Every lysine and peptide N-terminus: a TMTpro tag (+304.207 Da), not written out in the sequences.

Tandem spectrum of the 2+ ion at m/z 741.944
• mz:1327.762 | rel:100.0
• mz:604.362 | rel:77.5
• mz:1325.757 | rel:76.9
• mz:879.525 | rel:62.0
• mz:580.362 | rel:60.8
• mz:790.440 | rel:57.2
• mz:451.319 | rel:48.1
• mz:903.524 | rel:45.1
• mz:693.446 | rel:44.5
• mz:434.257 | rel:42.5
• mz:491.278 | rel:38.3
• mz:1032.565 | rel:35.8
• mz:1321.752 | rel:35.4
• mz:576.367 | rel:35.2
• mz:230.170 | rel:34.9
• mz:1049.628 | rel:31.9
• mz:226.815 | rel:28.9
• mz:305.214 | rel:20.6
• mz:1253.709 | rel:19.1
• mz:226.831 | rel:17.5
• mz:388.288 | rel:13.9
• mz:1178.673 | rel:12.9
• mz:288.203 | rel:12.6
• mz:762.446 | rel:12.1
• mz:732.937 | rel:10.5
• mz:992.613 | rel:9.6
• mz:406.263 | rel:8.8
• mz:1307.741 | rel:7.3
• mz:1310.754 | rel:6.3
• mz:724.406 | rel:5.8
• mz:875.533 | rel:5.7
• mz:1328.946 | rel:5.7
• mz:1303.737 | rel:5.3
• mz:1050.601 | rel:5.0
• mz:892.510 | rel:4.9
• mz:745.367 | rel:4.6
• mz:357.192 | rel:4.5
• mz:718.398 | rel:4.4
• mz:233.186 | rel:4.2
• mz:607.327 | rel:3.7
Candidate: EGIWIEK
Estimated probability: 0.99
Molecular formula: C57[13C]14H113N11[15N]4O18 | Intensity explained: 61% | Bond coverage: 6 of 6 | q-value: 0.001 | Precursor neutral mass: 1481.873 Da | Order not fixed by the main ion series: none
Matched peaks:
451.32	y1
580.36	y2
693.45	y3
879.53	y4
992.61	y5
1049.63	y6
434.26	b1
491.28	b2
604.36	b3
790.44	b4
903.52	b5
1032.57	b6
406.26	a1
576.37	a3
762.45	a4
875.53	a5
732.94	prec-H2O++
357.19	internal-GIW
305.21	tag ion

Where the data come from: The proteins had been digested by trypsin. These spectra were measured on Orbitrap Fusion Lumos.